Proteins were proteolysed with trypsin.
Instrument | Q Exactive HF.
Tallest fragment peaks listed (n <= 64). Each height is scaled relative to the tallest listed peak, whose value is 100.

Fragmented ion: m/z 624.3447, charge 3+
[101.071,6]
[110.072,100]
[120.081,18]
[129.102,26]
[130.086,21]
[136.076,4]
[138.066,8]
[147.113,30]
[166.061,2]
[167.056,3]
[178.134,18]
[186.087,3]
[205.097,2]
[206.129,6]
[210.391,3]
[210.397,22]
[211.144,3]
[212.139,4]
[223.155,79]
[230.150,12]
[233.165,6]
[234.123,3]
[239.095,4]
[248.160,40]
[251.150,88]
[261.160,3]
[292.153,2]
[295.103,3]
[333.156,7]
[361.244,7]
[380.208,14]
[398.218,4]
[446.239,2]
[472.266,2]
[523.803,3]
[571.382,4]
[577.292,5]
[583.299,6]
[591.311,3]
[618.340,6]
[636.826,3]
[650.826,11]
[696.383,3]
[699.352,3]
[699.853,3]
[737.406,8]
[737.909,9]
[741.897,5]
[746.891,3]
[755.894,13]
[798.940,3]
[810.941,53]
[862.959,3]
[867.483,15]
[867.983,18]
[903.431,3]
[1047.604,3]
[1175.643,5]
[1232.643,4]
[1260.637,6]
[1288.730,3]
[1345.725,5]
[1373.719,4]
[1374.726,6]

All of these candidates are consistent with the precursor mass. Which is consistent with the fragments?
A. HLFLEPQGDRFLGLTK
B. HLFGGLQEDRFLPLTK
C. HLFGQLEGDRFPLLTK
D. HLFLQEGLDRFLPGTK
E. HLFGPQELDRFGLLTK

Choose C, HLFGQLEGDRFPLLTK. Matching the b and y ions to the spectrum gives 10 for A, 13 for B, 20 for C, 10 for D and 11 for E.

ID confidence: 99%
Assignments:
mz,ion
110.072,imm H
251.150,b2+
223.155,a2+
810.941,y14++
248.160,y2+
147.113,y1+
129.102,y1-H2O+
130.086,y1-NH3+
120.081,imm F
867.983,y15++ isotope
867.483,y15++
380.208,b3-H2O+
755.894,b13++
230.150,y2-H2O+
650.826,b11++
737.909,y13++ isotope
737.406,y13++
333.156,internal FGQ
361.244,y3+
583.299,b5+
101.071,imm Q
233.165,internal LF-CO
618.340,precursor-H2O+++
1175.643,y10+
577.292,b10++
571.382,y5+
398.218,b3+
523.803,y9++
699.853,b12++ isotope
261.160,internal LF
1288.730,y11+
696.383,b6+
746.891,b13-H2O++
699.352,b12++
186.087,internal GQ
211.144,internal PL
862.959,b15++
446.239,internal LFGQ
292.153,b5++
205.097,internal FG